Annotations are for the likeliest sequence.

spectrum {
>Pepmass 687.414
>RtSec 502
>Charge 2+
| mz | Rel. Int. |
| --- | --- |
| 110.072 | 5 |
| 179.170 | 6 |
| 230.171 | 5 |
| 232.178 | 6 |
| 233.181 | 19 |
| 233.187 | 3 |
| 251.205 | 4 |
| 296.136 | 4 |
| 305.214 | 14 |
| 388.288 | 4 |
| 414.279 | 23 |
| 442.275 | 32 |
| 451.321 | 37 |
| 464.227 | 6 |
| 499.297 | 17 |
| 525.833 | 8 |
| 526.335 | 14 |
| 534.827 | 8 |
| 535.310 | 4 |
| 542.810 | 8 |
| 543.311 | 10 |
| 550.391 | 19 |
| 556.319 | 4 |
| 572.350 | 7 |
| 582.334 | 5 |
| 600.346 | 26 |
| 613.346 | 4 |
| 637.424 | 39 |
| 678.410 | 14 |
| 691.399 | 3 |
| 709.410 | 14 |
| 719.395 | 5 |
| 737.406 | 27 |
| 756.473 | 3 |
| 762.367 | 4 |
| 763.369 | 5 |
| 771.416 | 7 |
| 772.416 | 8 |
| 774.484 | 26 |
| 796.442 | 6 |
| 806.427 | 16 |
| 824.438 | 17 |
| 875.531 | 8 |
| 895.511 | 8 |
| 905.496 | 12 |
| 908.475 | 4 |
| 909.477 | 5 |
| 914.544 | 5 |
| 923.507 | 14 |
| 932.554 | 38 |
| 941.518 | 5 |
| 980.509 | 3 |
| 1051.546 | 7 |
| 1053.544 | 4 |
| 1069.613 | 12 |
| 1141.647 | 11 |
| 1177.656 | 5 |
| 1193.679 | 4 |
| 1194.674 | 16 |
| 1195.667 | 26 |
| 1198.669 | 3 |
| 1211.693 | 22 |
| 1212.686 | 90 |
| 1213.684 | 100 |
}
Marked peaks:
y3: 637.424
y6: 932.554
y1: 451.321
b1: 442.275
b4: 737.406
b3: 600.346
y4: 774.484
a1: 414.279
y2: 550.391
b5: 824.438
b2: 499.297
b5-H2O: 806.427
precursor-H2O++: 678.410
a4: 709.410
tag ion: 305.214
b6: 923.507
b6-H2O: 905.496
a6: 895.511
y5: 875.531
a3: 572.350
a5: 796.442
immonium H: 110.072
y6-H2O: 914.544
b4-H2O: 719.395
b3-H2O: 582.334
GTH internal: 296.136
y4-H2O: 756.473
ID: [TMTpro]-HGTHSVK[TMTpro]
Confidence: 99%
Molecular formula: C48[13C]14H102N14[15N]4O16
Calculated mass: 1372.8072 Da
Intensity explained: 49%
Bonds covered: 6 of 6
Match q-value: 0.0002
Protein: Tubulointerstitial nephritis antigen-like (Tinagl1, Q99JR5)

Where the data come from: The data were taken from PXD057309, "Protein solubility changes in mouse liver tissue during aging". Sample species: Mus musculus. The study examines how protein solubility changes in mouse liver with age, profiling soluble and insoluble (insolubilome) protein fractions. Liver tissue fractions from mice of different ages were TMT 18-plex labelled, pooled and fractionated, so each run holds all conditions. Experimental condition: run type: fraction series; material: liver; fraction: 40. Enzyme used for proteolysis: trypsin. Instrument and fragmentation method: Orbitrap Exploris 480, HCD.